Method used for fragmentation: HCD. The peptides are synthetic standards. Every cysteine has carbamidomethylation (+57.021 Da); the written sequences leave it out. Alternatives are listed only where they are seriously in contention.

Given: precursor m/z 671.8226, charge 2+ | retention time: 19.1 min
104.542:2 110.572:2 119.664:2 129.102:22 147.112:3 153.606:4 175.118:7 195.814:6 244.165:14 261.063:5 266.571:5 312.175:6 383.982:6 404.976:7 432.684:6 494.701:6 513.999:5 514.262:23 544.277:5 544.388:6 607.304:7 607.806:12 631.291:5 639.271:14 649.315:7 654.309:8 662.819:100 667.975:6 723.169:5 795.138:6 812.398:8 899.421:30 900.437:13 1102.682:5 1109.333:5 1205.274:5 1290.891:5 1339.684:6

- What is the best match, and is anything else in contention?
  EWKSEEELHR (secure)

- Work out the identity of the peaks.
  [(175.12, "y1"), (312.18, "y2"), (514.26, "y8++"), (607.30, "y9++"), (662.82, "precursor-H2O++"), (812.40, "y6"), (899.42, "y7")]

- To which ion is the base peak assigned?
  The signal at m/z 662.819 corresponds to precursor-H2O++, namely the whole peptide after loss of water.

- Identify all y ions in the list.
  y1, y2, y6, y7, y8 and y9.

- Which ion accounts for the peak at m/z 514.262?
  Assignment for m/z 514.262: y8++, i.e. the last 8 residues (KSEEELHR), charge 2+.

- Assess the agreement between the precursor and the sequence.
  By calculation the m/z is 671.8229, which means an error of -0.5 ppm.